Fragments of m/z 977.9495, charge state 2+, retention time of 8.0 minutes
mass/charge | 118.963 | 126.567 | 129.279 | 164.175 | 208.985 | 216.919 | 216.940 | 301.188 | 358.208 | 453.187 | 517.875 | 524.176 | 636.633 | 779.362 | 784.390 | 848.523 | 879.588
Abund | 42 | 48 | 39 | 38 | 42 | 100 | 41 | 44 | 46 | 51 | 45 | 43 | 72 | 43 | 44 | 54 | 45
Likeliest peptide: SGGNHSSFGKPDSTTHGGPK - low
Observed mass: 1953.884 Da
Explained peaks:
301.188  y3
358.208  y4
784.390  y8
453.187  b5

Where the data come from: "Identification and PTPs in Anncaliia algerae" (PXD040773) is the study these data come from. Sample organism: Anncaliia algerae. Sample details: material: purified polar tubes from germinated spores; extract: total extract: 2.5% SDS with 100 mM DTT. The proteins had been digested by trypsin. Instrument = Q Exactive HF; fragmentation = HCD.